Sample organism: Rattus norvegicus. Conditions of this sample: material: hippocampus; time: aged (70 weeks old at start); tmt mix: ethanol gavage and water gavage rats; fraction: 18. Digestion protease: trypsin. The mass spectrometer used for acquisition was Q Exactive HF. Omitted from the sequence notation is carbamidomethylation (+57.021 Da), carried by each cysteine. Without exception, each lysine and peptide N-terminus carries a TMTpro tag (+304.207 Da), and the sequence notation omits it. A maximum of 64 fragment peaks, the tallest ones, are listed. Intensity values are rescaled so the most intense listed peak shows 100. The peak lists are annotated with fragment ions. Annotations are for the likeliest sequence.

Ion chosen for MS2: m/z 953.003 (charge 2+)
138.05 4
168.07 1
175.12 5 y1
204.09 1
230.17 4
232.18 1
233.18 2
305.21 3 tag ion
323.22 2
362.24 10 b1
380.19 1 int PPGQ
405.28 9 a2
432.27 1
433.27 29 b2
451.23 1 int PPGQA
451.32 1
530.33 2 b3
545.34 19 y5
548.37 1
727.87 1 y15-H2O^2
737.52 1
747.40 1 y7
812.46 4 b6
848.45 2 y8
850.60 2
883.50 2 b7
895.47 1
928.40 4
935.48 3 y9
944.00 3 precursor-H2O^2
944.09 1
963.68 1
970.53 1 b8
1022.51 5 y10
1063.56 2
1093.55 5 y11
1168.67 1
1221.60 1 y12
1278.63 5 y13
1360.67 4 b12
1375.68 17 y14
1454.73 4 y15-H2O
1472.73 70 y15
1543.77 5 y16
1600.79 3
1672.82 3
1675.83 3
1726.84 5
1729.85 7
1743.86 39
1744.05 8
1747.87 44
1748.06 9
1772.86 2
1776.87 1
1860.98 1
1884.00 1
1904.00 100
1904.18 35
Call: GAPPGQASSTSDLSGIR, 0.99
Molecular formula: C73[13C]7H134N22[15N]2O29
Share of listed intensity explained: 42%
Bonds covered: 12 of 16
Protein match: GDP-D-glucose phosphorylase 1 (Gdpgp1, A0A8I5Y6P3)
Neutral mass: 1903.991 Da
Order taken from the database: S11-D12, L13-I16